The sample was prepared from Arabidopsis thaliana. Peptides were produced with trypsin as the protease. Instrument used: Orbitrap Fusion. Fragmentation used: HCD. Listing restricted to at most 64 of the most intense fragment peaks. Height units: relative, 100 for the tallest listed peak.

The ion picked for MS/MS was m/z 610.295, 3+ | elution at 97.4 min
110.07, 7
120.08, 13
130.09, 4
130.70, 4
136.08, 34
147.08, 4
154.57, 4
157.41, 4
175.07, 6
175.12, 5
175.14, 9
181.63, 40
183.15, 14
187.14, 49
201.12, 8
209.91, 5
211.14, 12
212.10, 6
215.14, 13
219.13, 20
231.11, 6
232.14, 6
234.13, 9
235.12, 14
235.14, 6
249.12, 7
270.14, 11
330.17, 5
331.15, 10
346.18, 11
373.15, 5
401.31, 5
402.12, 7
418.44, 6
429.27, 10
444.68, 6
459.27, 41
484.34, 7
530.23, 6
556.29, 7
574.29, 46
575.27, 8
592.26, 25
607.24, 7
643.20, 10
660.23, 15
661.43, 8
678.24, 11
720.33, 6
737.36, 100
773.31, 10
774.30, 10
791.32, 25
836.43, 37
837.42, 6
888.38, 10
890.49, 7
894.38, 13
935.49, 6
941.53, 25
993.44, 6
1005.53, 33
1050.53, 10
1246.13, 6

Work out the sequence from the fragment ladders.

A neutral mass of 1827.863 Da follows from the precursor at m/z 610.295 with charge 3+.

y ladder as read from the C-terminus, with water plus a proton (19.018) as the base:
y1 175.12: +156.10 = R
y2 232.14: +57.02 = G
y3 346.18: +114.04 = N
y4 459.27: +113.09 = L/I
y5 574.29: +115.02 = D
y6 737.36: +163.07 = Y
y7 836.43: +99.07 = V
y8 935.49: +99.06 = V
y9 1050.53: +115.04 = D
Intact peptide (MH+) less the final y ion: 778.34 = a gap that this step does not resolve

b series, read from the N-terminus, beginning at a proton (1.007):
b2 175.07: +174.06 = a gap (could be A + C, or S + S, in either order)
b(n) 575.27: +400.20 = a gap that this step does not resolve
b(n) 894.38: +319.11 = a gap that this step does not resolve
b(n) 993.44: +99.06 = V

Joining the ladders at b 575.27 and y 1050.53: 204.08 = a gap (could be F + G, in either order)

That gives {174.06}{400.20}{204.08}DVVYDLNGR; these steps do not settle the rest. L stands for leucine or isoleucine, which have the same mass.

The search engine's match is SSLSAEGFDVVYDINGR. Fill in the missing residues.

The gap of 174.06 is SS, calculated 174.064.
The gap of 400.20 is LSAE, calculated 400.196.
The gap of 204.08 is GF, calculated 204.090.
Peptide mass: 1827.864 Da (calculated).

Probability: 99%
Fragment ions: 120.08 imm F, 136.08 imm Y, 147.08 a2+, 175.07 b2+, 175.12 y1+, 201.12 internal SL, 232.14 y2+, 270.14 b3-H2O+, 346.18 y3+, 459.27 y4+, 556.29 y5-H2O+, 574.29 y5+, 575.27 b6+, 720.33 y6-NH3+, 737.36 y6+, 836.43 y7+, 894.38 b9+, 935.49 y8+, 993.44 b10+, 1050.53 y9+